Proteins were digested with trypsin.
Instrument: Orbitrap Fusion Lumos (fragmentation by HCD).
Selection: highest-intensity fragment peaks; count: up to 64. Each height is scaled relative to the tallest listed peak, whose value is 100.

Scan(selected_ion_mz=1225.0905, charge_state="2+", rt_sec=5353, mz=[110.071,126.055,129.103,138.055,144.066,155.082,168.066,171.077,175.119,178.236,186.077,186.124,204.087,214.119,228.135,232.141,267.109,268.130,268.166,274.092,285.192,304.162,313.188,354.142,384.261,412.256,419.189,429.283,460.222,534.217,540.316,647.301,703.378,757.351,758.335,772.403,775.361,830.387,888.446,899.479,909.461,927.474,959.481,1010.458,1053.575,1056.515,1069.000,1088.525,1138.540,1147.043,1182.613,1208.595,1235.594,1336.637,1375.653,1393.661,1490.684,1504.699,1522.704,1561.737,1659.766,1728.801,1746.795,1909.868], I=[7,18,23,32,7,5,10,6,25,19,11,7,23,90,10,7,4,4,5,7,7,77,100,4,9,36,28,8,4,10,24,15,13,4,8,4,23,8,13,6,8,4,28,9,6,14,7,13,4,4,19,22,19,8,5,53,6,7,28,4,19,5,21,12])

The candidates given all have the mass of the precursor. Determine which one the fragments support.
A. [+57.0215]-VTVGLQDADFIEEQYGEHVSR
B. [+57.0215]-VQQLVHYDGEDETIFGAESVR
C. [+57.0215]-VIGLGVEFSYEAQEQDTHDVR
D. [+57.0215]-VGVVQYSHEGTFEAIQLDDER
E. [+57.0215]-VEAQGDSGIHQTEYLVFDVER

Option D: [+57.0215]-VGVVQYSHEGTFEAIQLDDER. A count of matched b and y ions gives 2 for A, 2 for B, 2 for C, 28 for D and 3 for E.

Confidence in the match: 90%
Assigned peaks: 110.071: immonium H, 129.103: a1, 175.119: y1, 186.124: a2, 214.119: b2, 228.135: int(VQ), 267.109: int(HE), 285.192: a3, 304.162: y2, 313.188: b3, 354.142: int(SHE), 384.261: a4, 412.256: b4, 419.189: y3, 534.217: y4, 540.316: b5, 647.301: y5, 703.378: b6, 757.351: y6-H2O, 758.335: y6-NH3, 772.403: b7-H2O, 775.361: y6, 830.387: y14²⁺, 888.446: y7, 899.479: a8, 909.461: b8-H2O, 927.474: b8, 959.481: y8, 1010.458: y17-H2O²⁺, 1056.515: b9, 1069.000: y18²⁺, 1088.525: y9, 1138.540: y20-NH3²⁺, 1147.043: y20²⁺, 1235.594: y10, 1336.637: y11, 1375.653: y12-H2O, 1393.661: y12, 1490.684: b13, 1504.699: y13-H2O, 1522.704: y13, 1561.737: b14, 1659.766: y14, 1728.801: y15-H2O, 1746.795: y15, 1909.868: y16